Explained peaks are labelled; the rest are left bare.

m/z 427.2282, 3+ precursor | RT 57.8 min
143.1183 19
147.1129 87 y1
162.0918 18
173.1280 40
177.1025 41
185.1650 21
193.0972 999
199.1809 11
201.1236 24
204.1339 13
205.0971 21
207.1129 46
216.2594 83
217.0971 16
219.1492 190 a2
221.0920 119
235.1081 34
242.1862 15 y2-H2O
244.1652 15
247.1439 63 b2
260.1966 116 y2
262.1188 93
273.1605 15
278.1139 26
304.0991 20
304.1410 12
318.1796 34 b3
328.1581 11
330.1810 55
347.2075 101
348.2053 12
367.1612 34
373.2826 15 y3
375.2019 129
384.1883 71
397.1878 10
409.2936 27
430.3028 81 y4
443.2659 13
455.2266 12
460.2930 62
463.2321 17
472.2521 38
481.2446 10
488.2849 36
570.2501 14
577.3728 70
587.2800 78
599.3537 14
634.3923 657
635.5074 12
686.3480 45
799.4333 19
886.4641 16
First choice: VFASEMNAGIIK (high)
Chemical formula: C57H94N14O17S | Calculated mass: 1278.6642 Da | Protein: Leucine--tRNA ligase, cytoplasmic (LARS1, A0A3S5ZPT9) | Protein's organism: Bos taurus

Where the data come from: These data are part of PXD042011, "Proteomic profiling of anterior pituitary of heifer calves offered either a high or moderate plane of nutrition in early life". This sample is of Bos taurus origin. Recorded for this sample: material: anterior pituitary; treatment: high plane of nutrition; time: 21 weeks of age. Digestion was done with trypsin. Instrument = Q Exactive HF; fragmentation = HCD.